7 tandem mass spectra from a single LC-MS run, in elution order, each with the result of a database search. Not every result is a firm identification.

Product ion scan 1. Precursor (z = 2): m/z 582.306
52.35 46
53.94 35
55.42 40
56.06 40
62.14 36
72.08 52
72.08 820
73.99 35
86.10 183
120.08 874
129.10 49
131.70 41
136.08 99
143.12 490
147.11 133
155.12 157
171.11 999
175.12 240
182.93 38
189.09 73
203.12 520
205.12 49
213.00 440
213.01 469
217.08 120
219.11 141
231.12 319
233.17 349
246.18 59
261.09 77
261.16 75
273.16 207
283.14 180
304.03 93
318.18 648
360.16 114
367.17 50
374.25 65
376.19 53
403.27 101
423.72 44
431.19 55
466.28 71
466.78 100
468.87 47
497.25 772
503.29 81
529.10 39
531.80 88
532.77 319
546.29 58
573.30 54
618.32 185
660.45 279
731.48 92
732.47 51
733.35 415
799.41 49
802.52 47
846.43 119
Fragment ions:
m/z 171.11: b2
m/z 120.08: immonium F
m/z 72.08: immonium V
m/z 497.25: y8++
m/z 318.18: b3
m/z 143.12: a2
m/z 733.35: y6
m/z 233.17: int FI-CO
m/z 532.77: y9++
m/z 175.12: y1
m/z 618.32: y5
m/z 86.10: immonium L/I
m/z 219.11: int AF
m/z 846.43: y7
m/z 503.29: y4
m/z 261.16: int FI
m/z 374.25: y3
m/z 546.29: b5
m/z 573.30: prec-H2O++
m/z 376.19: int FID
m/z 367.17: y6++
m/z 423.72: y7++
Rank 1: VAFIDDEAKR 99%
PTMs: none; Protein match: Fatty acid synthase subunit alpha, fungi type (CNAG_02100, J9VSX5); Residues: 1056-1065; Neutral mass: 1162.597 Da; Order not shown by the fragments: A8-K9

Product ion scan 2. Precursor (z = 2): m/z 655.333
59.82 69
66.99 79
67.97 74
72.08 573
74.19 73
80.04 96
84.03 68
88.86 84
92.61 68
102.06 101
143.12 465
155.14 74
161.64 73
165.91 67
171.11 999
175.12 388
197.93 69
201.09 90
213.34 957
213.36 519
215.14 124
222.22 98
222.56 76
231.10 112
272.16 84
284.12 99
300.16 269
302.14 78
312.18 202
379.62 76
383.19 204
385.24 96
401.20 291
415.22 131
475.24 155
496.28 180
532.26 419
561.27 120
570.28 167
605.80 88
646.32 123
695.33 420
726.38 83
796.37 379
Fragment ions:
m/z 171.11: b2
m/z 72.08: immonium V
m/z 143.12: a2
m/z 695.33: y5
m/z 532.26: y4
m/z 175.12: y1
m/z 796.37: y6
m/z 401.20: b4
m/z 300.16: b3
m/z 383.19: b4-H2O
m/z 312.18: y2
m/z 496.28: b5-H2O
m/z 570.28: y9++
m/z 475.24: y3
m/z 415.22: int AETL
m/z 215.14: int TL
m/z 646.32: prec-H2O++
m/z 561.27: y9-H2O++
m/z 231.10: int ET
m/z 102.06: immonium E
m/z 284.12: int AET-H2O
m/z 201.09: int AE
m/z 605.80: y10++
m/z 272.16: a3
m/z 302.14: int AET
Rank 1: VAETLTYGYHR 99%
PTMs: none; Protein match: UDP-glucuronic acid decarboxylase 1 (CNAG_03322, J9VQK9); Residues: 236-246; Neutral mass: 1308.651 Da; Order not shown by the fragments: none

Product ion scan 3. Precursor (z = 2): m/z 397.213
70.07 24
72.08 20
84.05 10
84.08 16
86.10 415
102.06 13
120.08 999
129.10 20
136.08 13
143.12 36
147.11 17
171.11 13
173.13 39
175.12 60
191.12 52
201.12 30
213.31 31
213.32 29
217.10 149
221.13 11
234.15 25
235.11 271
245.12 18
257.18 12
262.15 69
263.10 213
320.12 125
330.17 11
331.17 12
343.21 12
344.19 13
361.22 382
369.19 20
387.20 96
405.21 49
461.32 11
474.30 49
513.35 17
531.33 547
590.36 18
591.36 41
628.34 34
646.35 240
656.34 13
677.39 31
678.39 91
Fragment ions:
m/z 120.08: immonium F
m/z 531.33: y5
m/z 86.10: immonium L/I
m/z 361.22: y3
m/z 235.11: a2
m/z 646.35: y6
m/z 263.10: b2
m/z 320.12: b3
m/z 262.15: y2
m/z 175.12: y1
m/z 474.30: y4
m/z 143.12: int GI-CO
m/z 628.34: y6-H2O
m/z 72.08: immonium V
m/z 245.12: y2-NH3
m/z 171.11: int GI
m/z 344.19: y3-NH3
m/z 343.21: y3-H2O
Rank 1: FDGIVSR 99%
PTMs: none; Protein match: Large subunit ribosomal protein L11 (CNAG_07839, J9VV50); Residues: 169-175; Neutral mass: 792.411 Da; Order not shown by the fragments: none

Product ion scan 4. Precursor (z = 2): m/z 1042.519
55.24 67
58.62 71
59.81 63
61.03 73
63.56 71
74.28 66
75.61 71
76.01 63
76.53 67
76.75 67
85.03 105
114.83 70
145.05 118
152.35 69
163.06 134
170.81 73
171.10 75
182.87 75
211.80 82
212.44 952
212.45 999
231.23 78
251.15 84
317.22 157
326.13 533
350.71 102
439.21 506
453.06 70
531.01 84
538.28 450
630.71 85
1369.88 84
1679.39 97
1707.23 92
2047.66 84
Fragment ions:
m/z 326.13: b3
m/z 439.21: b4
m/z 538.28: b5
m/z 317.22: y3
Rank 1: GMHLVTNEVIQQC[Carbamidomethyl]QEGLK 60% or another sequence or form 40%
Neutral mass: 2083.023 Da

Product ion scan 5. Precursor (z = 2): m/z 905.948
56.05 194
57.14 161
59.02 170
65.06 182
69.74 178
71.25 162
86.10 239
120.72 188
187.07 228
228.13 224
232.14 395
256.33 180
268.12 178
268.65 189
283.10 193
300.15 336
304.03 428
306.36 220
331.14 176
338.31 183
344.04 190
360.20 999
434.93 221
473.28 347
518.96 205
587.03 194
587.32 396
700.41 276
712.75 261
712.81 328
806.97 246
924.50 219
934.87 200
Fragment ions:
m/z 360.20: y4
m/z 587.32: y6
m/z 232.14: y2
m/z 473.28: y5
m/z 300.15: b3
m/z 700.41: y7
m/z 86.10: immonium L/I
m/z 187.07: b2
Rank 1: EGLMGNSEVGHLNIGAGR 90%
PTMs: none; Protein match: 2,3-bisphosphoglycerate-independent phosphoglycerate mutase (CNAG_06900, J9VL33); Residues: 77-94; Neutral mass: 1809.881 Da; Order not shown by the fragments: E1-G2, M4-H11, G15-A16, G17-R18

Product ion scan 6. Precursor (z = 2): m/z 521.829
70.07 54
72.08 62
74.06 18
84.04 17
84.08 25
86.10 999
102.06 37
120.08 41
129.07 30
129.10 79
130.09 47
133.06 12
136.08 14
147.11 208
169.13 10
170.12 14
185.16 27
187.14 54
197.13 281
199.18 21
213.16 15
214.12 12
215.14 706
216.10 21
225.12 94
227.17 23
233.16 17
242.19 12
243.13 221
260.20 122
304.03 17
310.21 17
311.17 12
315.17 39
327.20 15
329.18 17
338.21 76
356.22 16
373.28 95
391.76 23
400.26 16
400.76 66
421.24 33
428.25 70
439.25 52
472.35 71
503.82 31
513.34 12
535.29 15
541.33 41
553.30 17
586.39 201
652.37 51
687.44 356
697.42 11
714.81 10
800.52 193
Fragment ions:
m/z 86.10: immonium L/I
m/z 215.14: a2
m/z 687.44: y6
m/z 243.13: b2
m/z 147.11: y1
m/z 586.39: y5
m/z 800.52: y7
m/z 260.20: y2
m/z 373.28: y3
m/z 225.12: b2-H2O
m/z 129.10: y1-H2O
m/z 338.21: b3-H2O
m/z 472.35: y4
m/z 428.25: int LTNV
m/z 400.76: y7++
m/z 72.08: immonium V
m/z 439.25: b4-H2O
m/z 652.37: b6-H2O
m/z 130.09: y1-NH3
m/z 315.17: int TNV
m/z 102.06: a1
m/z 185.16: int VI-CO
m/z 84.08: immonium K-NH3
m/z 227.17: int IL
m/z 391.76: y7-H2O++
m/z 216.10: int TN
m/z 199.18: int IL-CO
m/z 74.06: immonium T
m/z 553.30: b5-H2O
m/z 329.18: int LTN
m/z 84.04: immonium E-H2O
m/z 356.22: b3
m/z 327.20: int NVI
m/z 213.16: int VI
m/z 214.12: int NV
m/z 242.19: y2-H2O
m/z 311.17: int LTN-H2O
Rank 1: EILTNVILK 99%
PTMs: none; Protein match: isoleucine--tRNA ligase (CNAG_00238, J9VDL3); Residues: 662-670; Neutral mass: 1041.643 Da; Order not shown by the fragments: E1-I2

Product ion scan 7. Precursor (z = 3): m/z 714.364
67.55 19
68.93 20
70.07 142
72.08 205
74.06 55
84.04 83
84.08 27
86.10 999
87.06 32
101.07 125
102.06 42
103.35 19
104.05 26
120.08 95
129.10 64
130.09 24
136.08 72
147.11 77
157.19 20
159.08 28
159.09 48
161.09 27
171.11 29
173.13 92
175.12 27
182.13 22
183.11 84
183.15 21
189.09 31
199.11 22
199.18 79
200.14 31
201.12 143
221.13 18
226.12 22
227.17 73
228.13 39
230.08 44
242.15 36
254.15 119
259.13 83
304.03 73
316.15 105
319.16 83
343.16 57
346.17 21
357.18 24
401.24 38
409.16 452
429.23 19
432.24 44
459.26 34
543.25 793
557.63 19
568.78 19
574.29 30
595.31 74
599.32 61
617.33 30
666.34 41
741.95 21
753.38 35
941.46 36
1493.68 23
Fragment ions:
m/z 86.10: immonium L/I
m/z 201.12: b2
m/z 70.07: immonium P
m/z 101.07: immonium Q
m/z 254.15: b3-H2O
m/z 120.08: immonium F
m/z 173.13: a2
m/z 183.11: b2-H2O
m/z 84.04: immonium Q-NH3
m/z 319.16: y3
m/z 147.11: y1
m/z 595.31: y5
m/z 136.08: immonium Y
m/z 129.10: y1-H2O
m/z 599.32: b6-H2O
m/z 343.16: int LDN
m/z 74.06: y1++
m/z 230.08: int DN
m/z 432.24: y4
m/z 666.34: y6
m/z 228.13: int NL
m/z 941.46: y9
m/z 242.15: int LQ
m/z 753.38: y7
m/z 459.26: int PTFL
m/z 87.06: immonium N
m/z 200.14: int NL-CO
m/z 189.09: int ST
m/z 574.29: int PTFLD
m/z 617.33: b6
m/z 171.11: int LG
m/z 159.08: int SA
m/z 161.09: int ST-CO
m/z 84.08: immonium K-NH3
m/z 130.09: y1-NH3
m/z 357.18: int SAPT
m/z 199.11: int PT
m/z 346.17: int PTF
Rank 1: LSAPTFLDNLQSTSAYLGDK 90%
PTMs: none; Protein match: acetylornithine transaminase (CNAG_00622, J9VM27); Residues: 358-377; Neutral mass: 2140.070 Da; Order not shown by the fragments: L1-S2, A3-F6, L7-Q11, S12-T13, G18-D19

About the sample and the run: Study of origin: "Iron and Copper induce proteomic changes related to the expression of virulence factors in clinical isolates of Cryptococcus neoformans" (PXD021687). The sample comes from Cryptococcus neoformans VNI. Recorded for this sample: strain: clinical isolate 2807 (VNI); material: cytoplasmic protein extract of yeast cells; medium: minimal medium. Proteins were cut into peptides with trypsin. Acquisition instrument: Q Exactive HF.